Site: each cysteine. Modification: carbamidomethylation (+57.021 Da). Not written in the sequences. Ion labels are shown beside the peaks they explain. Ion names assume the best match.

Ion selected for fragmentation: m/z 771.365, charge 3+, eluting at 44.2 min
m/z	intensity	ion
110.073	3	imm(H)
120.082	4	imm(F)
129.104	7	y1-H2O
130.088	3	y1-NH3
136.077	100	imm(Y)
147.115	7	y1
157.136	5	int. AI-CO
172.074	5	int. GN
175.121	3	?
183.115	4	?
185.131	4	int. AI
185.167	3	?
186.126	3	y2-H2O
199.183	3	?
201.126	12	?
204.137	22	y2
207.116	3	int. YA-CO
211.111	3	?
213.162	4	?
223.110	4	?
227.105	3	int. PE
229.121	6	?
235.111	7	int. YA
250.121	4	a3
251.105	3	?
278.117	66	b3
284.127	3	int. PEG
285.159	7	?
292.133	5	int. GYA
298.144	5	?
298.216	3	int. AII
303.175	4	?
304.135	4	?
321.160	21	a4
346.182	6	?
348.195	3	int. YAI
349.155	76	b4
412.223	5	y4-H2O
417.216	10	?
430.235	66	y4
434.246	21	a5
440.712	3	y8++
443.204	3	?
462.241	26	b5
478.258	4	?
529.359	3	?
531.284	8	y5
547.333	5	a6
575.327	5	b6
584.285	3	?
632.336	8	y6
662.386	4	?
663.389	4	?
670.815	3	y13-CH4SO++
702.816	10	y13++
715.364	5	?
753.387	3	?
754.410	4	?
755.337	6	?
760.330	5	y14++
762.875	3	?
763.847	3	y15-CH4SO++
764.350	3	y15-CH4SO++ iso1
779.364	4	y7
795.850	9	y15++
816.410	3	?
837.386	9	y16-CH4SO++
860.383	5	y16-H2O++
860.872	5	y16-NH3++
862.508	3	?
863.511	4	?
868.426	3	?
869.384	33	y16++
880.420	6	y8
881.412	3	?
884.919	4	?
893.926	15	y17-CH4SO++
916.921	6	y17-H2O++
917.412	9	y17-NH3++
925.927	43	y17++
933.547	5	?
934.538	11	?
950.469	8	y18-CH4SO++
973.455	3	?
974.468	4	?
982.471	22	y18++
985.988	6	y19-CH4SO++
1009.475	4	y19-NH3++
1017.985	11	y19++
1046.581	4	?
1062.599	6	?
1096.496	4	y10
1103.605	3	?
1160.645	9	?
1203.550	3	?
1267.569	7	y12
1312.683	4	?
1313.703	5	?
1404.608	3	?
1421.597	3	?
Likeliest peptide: GGYAIIFADHGNSETM(+15.99)TTPEGK - confident, 99%
Modifications: oxidation on M16
Calculated monoisotopic mass: 2311.0427 Da
Matched intensity: 78%
Bonds covered: 16 of 21
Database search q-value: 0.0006
Protein match: 2,3-bisphosphoglycerate-independent phosphoglycerate mutase (gpmI, A0A2R7ZYQ7)
Residues: 434-455
Precursor neutral mass: 2311.073 Da
Residues whose order the peaks leave open: G1-Y3, G11-N12, S13-E14, P19-E20

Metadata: Sample conditions: material: bacterial cells; medium: meat simulation medium; time: exponential growth phase. Enzyme used for proteolysis: trypsin. The measurements used Q Exactive HF-X as the mass spectrometer and HCD for fragmentation.